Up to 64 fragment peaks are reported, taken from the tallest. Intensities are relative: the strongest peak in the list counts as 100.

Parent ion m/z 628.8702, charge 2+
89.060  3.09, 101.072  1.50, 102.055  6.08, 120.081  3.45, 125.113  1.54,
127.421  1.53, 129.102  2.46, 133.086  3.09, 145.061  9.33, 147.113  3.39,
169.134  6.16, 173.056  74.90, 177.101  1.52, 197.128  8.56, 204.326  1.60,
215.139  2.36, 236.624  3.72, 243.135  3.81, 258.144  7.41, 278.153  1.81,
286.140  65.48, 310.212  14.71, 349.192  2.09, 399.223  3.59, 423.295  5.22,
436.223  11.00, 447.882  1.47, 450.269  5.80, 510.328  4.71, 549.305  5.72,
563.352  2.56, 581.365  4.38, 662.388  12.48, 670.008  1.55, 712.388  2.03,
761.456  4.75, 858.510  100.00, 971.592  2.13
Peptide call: (+43.01)-ELLPVLISAMK, 0.90
Elemental formula: C57H101N13O16S
Monoisotopic mass: 1255.7210 Da
Matched intensity: 90%
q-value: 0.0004
Protein match: Vinculin (Vcl, P85972)
Position in protein: 200-210
Measured neutral mass: 1255.726 Da
Identified fragments:
858.510  y8
173.056  b1
286.140  b2
310.212  internal LPV
662.388  y6
436.223  y4
145.061  a1
197.128  internal PV
258.144  a2
169.134  internal PV-CO
102.055  immonium E
549.305  y5
423.295  internal LLPV
761.456  y7
510.328  internal PVLIS
581.365  internal PVLISA
399.223  b3
147.113  y1
129.102  y1-H2O
971.592  y9
349.192  y3
278.153  y2

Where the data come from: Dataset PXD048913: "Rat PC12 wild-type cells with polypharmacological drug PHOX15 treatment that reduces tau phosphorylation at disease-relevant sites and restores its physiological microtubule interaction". The sample analysed here came from Rattus norvegicus. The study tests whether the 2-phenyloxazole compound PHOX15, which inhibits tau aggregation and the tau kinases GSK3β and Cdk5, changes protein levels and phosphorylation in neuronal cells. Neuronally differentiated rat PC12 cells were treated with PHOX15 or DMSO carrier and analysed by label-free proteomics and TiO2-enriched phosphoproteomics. Digestion was done with trypsin. Recorded on Q Exactive.